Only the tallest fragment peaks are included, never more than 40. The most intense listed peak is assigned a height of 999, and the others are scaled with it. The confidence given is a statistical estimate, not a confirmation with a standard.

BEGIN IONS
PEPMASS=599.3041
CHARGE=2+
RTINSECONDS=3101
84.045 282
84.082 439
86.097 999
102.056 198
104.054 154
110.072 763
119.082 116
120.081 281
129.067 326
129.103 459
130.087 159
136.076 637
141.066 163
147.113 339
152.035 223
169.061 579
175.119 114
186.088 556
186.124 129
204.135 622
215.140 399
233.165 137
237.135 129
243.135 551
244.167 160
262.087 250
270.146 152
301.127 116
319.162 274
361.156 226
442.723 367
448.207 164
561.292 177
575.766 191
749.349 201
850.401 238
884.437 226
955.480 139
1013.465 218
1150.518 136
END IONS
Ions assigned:
- y1, 147.113
- y2, 244.167
- y8, 884.437
- y8++, 442.723
- y9, 955.480
- b2, 243.135
- y1-H2O, 129.103
- y1-NH3, 130.087
- a2, 215.140
- Imm-E-H2O, 84.045
- Imm-K-NH3, 84.082
- Imm-L/I, 86.097
- Imm-E, 102.056
Shortlist: {"LEAPDADELPK": "90%"}
Modified residues: none | Calculated mass: 1196.5925 Da | Share of listed intensity explained: 39% | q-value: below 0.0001 | From protein: Aconitate hydratase, mitochondrial (ACO2, Q99798) | Order not shown by the fragments: L1-E2, P4-L9
Looks chimeric with: GQTC(cam)VVHYTGMLEDGK (3+), giving b2 186.088, y2 204.135, y3 319.162, y4 448.207, y5 561.292, y7 749.349, y8 850.401, y9 1013.465, y10 1150.518

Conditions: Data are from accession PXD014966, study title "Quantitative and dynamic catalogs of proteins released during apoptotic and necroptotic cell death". The sample analysed here came from Homo sapiens. Urea denaturation and sonication, DTT reduction, iodoacetamide alkylation, LysC/trypsin overnight digestion, C18 StageTip cleanup; label-free LC-MS/MS on Orbitrap instruments. Sample conditions: time: 3 h; method: label-free. enzyme=trypsin. For these spectra the fragmentation method was HCD.